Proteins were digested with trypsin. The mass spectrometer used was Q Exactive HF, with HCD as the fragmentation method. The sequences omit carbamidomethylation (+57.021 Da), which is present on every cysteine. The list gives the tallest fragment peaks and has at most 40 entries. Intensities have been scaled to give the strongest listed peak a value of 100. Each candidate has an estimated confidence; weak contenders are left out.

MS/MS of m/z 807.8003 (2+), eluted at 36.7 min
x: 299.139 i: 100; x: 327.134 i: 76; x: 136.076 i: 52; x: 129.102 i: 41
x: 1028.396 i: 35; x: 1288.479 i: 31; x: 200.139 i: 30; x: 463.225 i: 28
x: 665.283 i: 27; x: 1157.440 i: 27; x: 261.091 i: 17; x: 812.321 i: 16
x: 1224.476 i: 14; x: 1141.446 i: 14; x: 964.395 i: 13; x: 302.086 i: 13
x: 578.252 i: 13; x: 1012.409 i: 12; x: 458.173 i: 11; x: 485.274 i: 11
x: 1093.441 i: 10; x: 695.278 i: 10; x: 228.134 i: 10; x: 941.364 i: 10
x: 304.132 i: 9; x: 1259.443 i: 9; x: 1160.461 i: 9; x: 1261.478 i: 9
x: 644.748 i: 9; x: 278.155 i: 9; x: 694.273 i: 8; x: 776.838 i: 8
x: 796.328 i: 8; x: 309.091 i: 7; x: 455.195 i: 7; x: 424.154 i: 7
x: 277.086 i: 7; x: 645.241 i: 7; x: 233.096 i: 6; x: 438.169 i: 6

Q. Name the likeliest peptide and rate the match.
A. YYMESEM[+15.9949]SDGGSSR - probable, 90%

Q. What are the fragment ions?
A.
mz,ion
463.225,y5
578.252,y6 +D
665.283,y7 +S
812.321,y8 +M[+15.9949]
941.364,y9 +E
1028.396,y10 +S
1157.440,y11 +E
1288.479,y12 +M
644.748,y12^2
327.134,b2 +YY
458.173,b3 +M
964.395,y10-CH4SO
1093.441,y11-CH4SO
1224.476,y12-CH4SO
299.139,a2
233.096,internal ME-CO
261.091,internal ME
277.086,internal EM[+15.9949]
424.154,internal YME
136.076,Imm-Y

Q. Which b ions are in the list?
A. b2 and b3.

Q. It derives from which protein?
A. Protein argonaute 5 (AGO5, Q9SJK3), residues 955 to 968 (shared; other genes: 3).